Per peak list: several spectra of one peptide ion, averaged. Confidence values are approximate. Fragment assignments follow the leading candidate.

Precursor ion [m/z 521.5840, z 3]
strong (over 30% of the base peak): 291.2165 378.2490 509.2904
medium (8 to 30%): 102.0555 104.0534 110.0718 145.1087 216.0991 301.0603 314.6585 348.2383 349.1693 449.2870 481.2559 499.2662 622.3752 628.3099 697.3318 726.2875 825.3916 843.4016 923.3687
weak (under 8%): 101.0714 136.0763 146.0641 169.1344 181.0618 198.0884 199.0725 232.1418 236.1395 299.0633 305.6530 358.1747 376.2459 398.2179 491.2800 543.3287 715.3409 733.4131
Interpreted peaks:
- y1, 291.2165
- y2, 378.2490
- y3, 509.2904
- y4, 622.3752
- b1, 232.1418
- b5, 726.2875
- y3-18, 491.2800
- y5-17, 733.4131
- b3-98, 398.2179
- b4-98, 499.2662
- b5-98, 628.3099
- b6-98, 715.3409
- b7-98, 843.4016
- b7-18, 923.3687
- internal SQ-18, 198.0884
- internal SQ, 216.0991
- immonium Q, 101.0714
- immonium E, 102.0555
- immonium M, 104.0534
- whole tag, 145.1087
Ranked matches:
* [iTRAQ4plex]-SPS[Phospho]TESQLMSK[iTRAQ4plex], possible
* [iTRAQ4plex]-S[Phospho]PSTESQLMSK[iTRAQ4plex], unlikely
* [iTRAQ4plex]-SPST[Phospho]ESQLMSK[iTRAQ4plex], unlikely

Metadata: The specimen is from Plasmodium falciparum. Ions fragmented via HCD.